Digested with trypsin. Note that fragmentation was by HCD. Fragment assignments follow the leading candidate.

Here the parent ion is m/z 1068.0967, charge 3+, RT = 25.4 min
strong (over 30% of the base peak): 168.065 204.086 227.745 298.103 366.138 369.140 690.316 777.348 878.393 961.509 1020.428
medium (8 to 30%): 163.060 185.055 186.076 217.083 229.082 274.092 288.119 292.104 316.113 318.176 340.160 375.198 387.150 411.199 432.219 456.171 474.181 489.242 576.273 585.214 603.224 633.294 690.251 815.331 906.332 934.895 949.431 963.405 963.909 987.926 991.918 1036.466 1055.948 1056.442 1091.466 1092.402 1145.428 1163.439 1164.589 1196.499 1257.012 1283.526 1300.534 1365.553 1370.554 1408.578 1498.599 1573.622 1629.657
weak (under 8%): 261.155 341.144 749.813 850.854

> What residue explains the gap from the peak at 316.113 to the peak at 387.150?
The gap amounts to 71.037; the matching residue is alanine (A) at residue mass 71.037.

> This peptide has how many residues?
37 residues in total.

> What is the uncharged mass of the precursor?
It comes to 3201.268 Da, via (m/z − 1.00728) × 3.

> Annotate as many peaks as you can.
261.16: y3 +GGK, 318.18: y4 +G, 375.20: y5 +G, 432.22: y6 +G, 489.24: y7 +G, 576.27: y8 +S, 633.29: y9 +G, 690.32: y10 +G, 777.35: y11 +S, 878.39: y12 +T, 949.43: y13 +A, 1036.47: y14 +S, 1196.50: y15 +C[Carbamidomethyl], 1283.53: y16 +S, 1370.55: y17 +S, 749.81: y18++ +Q, 1629.66: y19 +M, 815.33: y19++, 850.85: y20++ +A, 934.90: y22++ +PA, 963.41: y23++ +G, 991.92: y24++ +G, 1020.43: y25++ +G, 1055.95: y26++ +A, 1091.47: y27++ +A, 1257.01: y30++ +DTD, 1300.53: y31++ +S, 1408.58: y33++ +SE, 229.08: b2 +[Acetyl]-AD, 316.11: b3 +S, 387.15: b4 +A, 474.18: b5 +S, 603.22: b6 +E, 690.25: b7 +S, 906.33: b9 +DT, 1092.40: b11 +DA, 1163.44: b12 +A, 1573.62: b18, 298.10: b3-H2O, 369.14: b4-H2O, 456.17: b5-H2O, 585.21: b6-H2O, 1145.43: b12-H2O, 288.12: a3, 217.08: internal-SE, 963.91: y23++ isotope, 1056.44: y26++ isotope

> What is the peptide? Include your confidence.
[Acetyl]-ADSASESDTDAAGGGPAAMQSSC[Carbamidomethyl]SATSGGSGGGGGGK (0.99)